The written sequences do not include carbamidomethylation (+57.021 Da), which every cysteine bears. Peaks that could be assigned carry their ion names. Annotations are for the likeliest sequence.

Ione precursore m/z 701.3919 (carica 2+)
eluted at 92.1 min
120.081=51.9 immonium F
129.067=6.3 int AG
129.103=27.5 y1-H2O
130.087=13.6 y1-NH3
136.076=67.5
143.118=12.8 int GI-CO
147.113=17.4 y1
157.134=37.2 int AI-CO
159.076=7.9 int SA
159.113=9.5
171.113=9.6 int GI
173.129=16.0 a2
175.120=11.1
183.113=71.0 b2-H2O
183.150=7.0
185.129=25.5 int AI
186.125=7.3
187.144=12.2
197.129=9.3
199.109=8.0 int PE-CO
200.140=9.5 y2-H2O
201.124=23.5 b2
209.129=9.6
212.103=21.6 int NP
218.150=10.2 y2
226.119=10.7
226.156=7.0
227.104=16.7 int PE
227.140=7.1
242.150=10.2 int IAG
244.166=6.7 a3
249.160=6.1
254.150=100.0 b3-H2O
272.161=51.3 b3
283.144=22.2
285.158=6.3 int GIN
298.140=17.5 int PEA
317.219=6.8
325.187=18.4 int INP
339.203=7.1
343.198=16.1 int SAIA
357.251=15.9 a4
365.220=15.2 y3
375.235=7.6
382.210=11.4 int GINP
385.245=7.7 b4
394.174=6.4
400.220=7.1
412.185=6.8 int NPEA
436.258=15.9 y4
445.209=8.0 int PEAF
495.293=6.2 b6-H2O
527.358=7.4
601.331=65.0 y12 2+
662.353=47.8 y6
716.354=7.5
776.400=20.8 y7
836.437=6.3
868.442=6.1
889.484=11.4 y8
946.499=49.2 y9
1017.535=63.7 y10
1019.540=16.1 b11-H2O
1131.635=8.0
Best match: LSAIAGINPEAFAK
Match confidence: high, 99%
Formula: C64H104N16O19
Calculated mass: 1400.7664 Da
Error: +2.1 ppm
Share of listed intensity explained: 79%
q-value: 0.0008
Neutral mass: 1400.769 Da
Order taken from the database: L1-S2, P9-E10

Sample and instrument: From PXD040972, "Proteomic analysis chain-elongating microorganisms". Experimental condition: organism: Clostridium kluyveri-dominated enrichment culture; material: cell pellet; medium: mineral medium. Cleaved with trypsin. Data were collected with HCD fragmentation on Q Exactive.